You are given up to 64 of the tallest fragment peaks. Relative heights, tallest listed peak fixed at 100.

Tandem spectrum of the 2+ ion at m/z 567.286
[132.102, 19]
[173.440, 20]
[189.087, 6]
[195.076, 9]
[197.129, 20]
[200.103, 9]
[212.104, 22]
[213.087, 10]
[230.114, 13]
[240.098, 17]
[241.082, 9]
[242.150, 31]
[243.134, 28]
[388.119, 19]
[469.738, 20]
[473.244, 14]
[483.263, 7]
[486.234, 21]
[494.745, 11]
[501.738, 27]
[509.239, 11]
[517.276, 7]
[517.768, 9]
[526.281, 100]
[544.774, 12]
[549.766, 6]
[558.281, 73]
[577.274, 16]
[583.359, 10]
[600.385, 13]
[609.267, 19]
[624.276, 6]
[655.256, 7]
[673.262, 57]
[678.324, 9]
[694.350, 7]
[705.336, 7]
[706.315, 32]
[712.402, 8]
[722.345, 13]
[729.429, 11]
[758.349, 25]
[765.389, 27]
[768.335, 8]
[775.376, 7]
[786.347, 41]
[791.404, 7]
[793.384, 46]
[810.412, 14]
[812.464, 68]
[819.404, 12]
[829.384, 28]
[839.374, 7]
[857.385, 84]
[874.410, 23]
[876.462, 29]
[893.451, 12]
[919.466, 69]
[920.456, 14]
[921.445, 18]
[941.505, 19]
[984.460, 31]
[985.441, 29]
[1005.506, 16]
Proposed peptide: QEM[Oxidation]ERLAQL
Assignment confidence: 0.99
PTMs: oxidation on M3; Explained intensity: 51%; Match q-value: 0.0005; Protein: Cullin-7 (CUL7, Q14999); Position in protein: 1237-1245; Species: Homo sapiens
Identified fragments: 132.102 is y1+ | 200.103 is internal AQ | 230.114 is a2+ | 240.098 is b2-H2O+ | 241.082 is b2-NH3+ | 242.150 is y2-H2O+ | 243.134 is y2-NH3+ | 388.119 is b3-NH3+ | 494.745 is y8-NH3++ | 501.738 is b8++ | 558.281 is precursor-H2O++ | 583.359 is y5-NH3+ | 600.385 is y5+ | 673.262 is b5-NH3+ | 712.402 is y6-NH3+ | 729.429 is y6+ | 786.347 is b6-NH3+ | 810.412 is b7-CH4SO+ | 812.464 is y7-CH4SO+ | 857.385 is b7-NH3+ | 874.410 is b7+ | 876.462 is y7+ | 941.505 is y8-CH4SO+ | 984.460 is b8-H2O+ | 985.441 is b8-NH3+ | 1005.506 is y8+

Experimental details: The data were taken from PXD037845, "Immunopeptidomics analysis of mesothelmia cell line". Organism: Homo sapiens. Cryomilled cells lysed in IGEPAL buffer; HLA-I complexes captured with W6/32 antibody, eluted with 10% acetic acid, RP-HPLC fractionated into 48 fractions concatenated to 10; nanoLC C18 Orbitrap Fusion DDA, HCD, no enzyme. Protease treatment was omitted before the peptides were measured. The instrument used was Orbitrap Fusion.